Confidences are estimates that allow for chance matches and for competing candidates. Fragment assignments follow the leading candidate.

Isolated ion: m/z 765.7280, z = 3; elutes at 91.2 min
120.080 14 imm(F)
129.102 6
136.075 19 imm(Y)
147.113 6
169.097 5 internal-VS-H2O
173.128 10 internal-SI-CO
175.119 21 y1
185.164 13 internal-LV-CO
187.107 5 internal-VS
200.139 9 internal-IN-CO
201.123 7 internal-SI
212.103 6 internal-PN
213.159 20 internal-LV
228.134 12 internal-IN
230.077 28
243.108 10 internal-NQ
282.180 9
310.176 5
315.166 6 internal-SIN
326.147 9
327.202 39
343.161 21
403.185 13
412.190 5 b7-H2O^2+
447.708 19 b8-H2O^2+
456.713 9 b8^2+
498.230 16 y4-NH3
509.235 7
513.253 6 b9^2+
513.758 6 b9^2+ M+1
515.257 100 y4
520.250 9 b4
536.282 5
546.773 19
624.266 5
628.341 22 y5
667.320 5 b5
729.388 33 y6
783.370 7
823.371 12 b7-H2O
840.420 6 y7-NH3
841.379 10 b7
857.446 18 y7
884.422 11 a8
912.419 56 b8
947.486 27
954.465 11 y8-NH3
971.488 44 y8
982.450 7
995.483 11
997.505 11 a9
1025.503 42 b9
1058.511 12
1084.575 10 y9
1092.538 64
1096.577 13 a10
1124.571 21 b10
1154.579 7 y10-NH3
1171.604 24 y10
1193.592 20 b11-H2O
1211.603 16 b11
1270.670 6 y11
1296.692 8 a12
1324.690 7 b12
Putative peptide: RYAEFSSALVSINQTIPNER
ID confidence: very high, 99%
PTMs: none | Molecular formula: C100H159N29O33 | Calculated mass: 2294.1655 Da | Precursor error: -1.5 ppm | Matched intensity: 71% | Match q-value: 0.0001 | Order not fixed by the main ion series: R1-E4, P17-E19

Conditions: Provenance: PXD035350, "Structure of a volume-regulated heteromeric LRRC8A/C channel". Species listed for the study: Homo sapiens and Mus musculus. The protease used was trypsin. Acquisition instrument: Orbitrap Exploris 480.